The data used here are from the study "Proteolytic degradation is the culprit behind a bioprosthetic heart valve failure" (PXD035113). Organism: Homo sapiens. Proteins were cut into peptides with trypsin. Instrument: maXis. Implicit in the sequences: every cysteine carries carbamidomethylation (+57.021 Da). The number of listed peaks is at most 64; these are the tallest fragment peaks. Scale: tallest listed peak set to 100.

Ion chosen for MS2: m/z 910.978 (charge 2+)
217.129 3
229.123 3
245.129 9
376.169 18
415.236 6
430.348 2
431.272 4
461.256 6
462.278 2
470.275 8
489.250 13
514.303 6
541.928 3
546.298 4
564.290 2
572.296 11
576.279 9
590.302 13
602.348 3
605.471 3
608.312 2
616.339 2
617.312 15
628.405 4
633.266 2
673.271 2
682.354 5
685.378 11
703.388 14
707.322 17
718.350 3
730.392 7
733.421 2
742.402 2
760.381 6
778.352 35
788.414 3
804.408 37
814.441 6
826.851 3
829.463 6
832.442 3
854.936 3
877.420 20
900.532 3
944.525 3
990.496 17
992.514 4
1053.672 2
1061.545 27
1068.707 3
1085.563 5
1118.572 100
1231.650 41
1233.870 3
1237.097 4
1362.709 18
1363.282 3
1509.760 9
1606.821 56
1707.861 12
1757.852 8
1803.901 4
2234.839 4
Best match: LTPFMLGALVAMYEHK (99%)
Mods: none
Molecular formula: C85H133N19O21S2
Calculated monoisotopic mass: 1819.9365 Da
Matched intensity: 72%
Cleavages seen: 12 of 15
Protein: Glucose-6-phosphate isomerase (GPI, P06744)
Residues: 482-497
Species: Homo sapiens
Precursor neutral mass: 1819.941 Da
Order not shown by the fragments: Y13-K16
Labelled peaks: [(576.279, "y4"), (707.322, "y5"), (778.352, "y6"), (877.420, "y7"), (990.496, "y8"), (1061.545, "y9"), (1118.572, "y10"), (1231.650, "y11"), (616.339, "y11^2+"), (1362.709, "y12"), (1509.760, "y13"), (1606.821, "y14"), (1707.861, "y15"), (590.302, "b5"), (703.388, "b6"), (944.525, "b9"), (572.296, "b5-18"), (685.378, "b6-18"), (742.402, "b7-18"), (245.129, "PF internal"), (376.169, "PFM internal"), (415.236, "LVAM internal"), (489.250, "PFML internal"), (617.312, "PFMLGA internal")]